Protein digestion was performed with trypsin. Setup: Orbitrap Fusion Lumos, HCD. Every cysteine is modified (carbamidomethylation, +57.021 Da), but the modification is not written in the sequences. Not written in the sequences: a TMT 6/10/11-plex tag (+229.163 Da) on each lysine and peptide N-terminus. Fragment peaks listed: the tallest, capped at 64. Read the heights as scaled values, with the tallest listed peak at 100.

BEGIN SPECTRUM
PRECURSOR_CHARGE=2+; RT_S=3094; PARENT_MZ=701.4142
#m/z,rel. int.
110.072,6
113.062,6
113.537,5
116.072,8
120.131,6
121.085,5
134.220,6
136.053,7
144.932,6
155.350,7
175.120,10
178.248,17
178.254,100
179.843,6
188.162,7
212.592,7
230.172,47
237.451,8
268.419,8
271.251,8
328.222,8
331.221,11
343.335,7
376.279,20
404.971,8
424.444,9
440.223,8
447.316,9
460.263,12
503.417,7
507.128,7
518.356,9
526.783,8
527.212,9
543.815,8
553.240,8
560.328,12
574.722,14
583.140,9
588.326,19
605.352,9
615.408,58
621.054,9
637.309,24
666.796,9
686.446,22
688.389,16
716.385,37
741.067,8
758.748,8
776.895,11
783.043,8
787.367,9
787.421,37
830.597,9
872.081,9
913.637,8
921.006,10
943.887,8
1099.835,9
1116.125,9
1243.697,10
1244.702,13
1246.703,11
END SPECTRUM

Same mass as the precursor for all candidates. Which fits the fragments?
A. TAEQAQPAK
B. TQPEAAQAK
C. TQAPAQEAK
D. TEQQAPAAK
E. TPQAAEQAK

Candidate D. The b and y ions that match come to 3 for A, 3 for B, 3 for C, 10 for D and 3 for E.

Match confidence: 99%
Fragment matches: 615.408 (y4), 230.172 (intact tag), 787.421 (b5), 716.385 (b4), 686.446 (y5), 376.279 (y1), 588.326 (b3), 688.389 (a4), 560.328 (a3), 460.263 (b2), 331.221 (b1), 447.316 (y2), 518.356 (y3)